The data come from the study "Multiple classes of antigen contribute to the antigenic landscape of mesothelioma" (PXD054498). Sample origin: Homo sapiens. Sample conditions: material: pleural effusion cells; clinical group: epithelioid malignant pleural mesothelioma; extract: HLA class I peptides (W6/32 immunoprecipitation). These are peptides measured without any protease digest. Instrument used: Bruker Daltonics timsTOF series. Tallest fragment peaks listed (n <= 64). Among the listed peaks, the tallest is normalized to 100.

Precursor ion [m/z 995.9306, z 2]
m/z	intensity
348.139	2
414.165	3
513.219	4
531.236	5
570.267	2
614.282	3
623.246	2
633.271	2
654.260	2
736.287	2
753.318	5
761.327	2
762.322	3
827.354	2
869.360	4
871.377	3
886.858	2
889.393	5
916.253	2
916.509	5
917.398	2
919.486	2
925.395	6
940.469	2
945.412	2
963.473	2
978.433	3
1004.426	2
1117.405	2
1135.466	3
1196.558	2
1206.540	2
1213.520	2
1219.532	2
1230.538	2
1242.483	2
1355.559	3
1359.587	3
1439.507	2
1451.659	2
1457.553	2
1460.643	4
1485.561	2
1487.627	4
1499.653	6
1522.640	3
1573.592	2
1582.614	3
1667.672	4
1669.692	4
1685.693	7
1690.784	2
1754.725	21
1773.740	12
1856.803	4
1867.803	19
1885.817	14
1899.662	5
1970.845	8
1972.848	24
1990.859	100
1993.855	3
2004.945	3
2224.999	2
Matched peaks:
570.267 y5
1230.538 y11
1359.587 y12
1460.643 y13
531.236 b5
761.327 b7
889.393 b8
1004.426 b9
1219.532 b11
1522.640 b14
1685.693 b15
886.858 b16^2
1885.817 b17
1213.520 y11-NH3
414.165 b4-H2O
513.219 b5-H2O
614.282 b6-H2O
871.377 b8-H2O
753.318 b14-NH3^2
1667.672 b15-H2O
1754.725 b16-H2O
1867.803 b17-H2O
1990.859 precursor
Suggested sequence: SQESVTEQDSKDSTYSLS
Certainty: 99%
Alternative assignments: none
Modifications: none | Molecular formula: C80H127N21O38 | Calculated monoisotopic mass: 1989.8651 Da | Share of listed intensity explained: 59% | Cleavages seen: 11 of 17 | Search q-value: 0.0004 | Residues the ladder does not order: S1-V5, S10-K11, D12-S13